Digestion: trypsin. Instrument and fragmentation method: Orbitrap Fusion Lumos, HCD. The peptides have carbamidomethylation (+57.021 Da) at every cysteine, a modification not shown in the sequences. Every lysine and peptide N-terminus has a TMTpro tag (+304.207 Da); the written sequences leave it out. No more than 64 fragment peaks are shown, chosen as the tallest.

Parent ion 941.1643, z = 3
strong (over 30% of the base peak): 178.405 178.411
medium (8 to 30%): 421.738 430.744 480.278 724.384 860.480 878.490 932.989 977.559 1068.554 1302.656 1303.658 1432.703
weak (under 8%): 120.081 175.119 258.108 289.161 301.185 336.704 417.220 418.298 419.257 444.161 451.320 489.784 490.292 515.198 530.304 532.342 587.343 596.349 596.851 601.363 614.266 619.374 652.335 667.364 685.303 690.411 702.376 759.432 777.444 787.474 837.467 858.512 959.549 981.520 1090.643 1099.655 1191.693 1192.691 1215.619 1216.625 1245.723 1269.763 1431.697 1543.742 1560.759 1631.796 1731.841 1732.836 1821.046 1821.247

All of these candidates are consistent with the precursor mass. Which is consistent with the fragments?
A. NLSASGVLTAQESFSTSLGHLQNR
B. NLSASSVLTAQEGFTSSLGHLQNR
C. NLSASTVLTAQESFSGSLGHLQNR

It is C, NLSASTVLTAQESFSGSLGHLQNR. Number of matched b and y ions: 12 for A, 12 for B and 22 for C.

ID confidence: high
Peak identities: immonium F (120.081), y1 (175.119), y2 (289.161), y3 (417.220), b1 (419.257), y4 (530.304), b2 (532.342), b3-H2O (601.363), b3 (619.374), y5 (667.364), b4 (690.411), y6 (724.384), b5-H2O (759.432), b5 (777.444), y7 (837.467), b6-H2O (860.480), b6 (878.490), b7-H2O (959.549), b7 (977.559), y9 (981.520), y10 (1068.554), b8 (1090.643), b9 (1191.693), y11 (1215.619), y11 iso1 (1216.625), y12 (1302.656), y12 iso1 (1303.658), y13 (1431.697), y16 (1731.841), y16 iso1 (1732.836)